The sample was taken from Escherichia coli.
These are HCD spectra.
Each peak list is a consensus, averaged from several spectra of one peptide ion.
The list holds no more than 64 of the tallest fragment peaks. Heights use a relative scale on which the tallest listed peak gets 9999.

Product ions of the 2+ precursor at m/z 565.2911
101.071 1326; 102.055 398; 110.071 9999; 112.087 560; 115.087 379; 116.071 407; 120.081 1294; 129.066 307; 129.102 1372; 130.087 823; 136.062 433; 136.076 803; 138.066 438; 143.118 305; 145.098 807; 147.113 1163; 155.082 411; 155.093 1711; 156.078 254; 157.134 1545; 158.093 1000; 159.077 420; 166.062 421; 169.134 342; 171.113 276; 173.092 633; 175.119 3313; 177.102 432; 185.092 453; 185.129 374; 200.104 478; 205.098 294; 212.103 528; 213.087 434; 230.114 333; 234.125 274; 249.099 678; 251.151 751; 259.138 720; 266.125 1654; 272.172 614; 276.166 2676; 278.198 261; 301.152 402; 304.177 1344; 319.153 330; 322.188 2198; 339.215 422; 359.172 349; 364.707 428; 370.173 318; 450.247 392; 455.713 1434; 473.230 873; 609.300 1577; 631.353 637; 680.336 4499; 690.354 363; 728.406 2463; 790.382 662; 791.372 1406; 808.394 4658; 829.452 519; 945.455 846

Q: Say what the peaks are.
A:
m/z 175.119: y1+ +R
m/z 276.166: y2+ +T
m/z 609.300: y5+ +GFE
m/z 680.336: y6+ +A
m/z 808.394: y7+ +Q
m/z 945.455: y8+ +H
m/z 473.230: y8++
m/z 185.129: b2+ +AL
m/z 322.188: b3+ +H
m/z 450.247: b4+ +Q
m/z 158.093: y1-NH3+
m/z 259.138: y2-NH3+
m/z 790.382: y7-H2O+
m/z 791.372: y7-NH3+
m/z 304.177: b3-H2O+
m/z 157.134: a2+
m/z 129.066: int(AG)
m/z 177.102: int(GF-CO)
m/z 200.104: int(QA)
m/z 205.098: int(GF)
m/z 251.151: int(LH)
m/z 266.125: int(HQ)
m/z 101.071: immonium Q
m/z 102.055: immonium E
m/z 110.071: immonium H
m/z 112.087: immonium R-NH3
m/z 120.081: immonium F

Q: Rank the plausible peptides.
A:
  ALHQAGFETR, probability 0.99

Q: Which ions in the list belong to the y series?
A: y1, y2, y5, y6, y7 and y8.

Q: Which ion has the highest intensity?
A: The signal at m/z 110.071 is annotated immonium H: the immonium ion of histidine.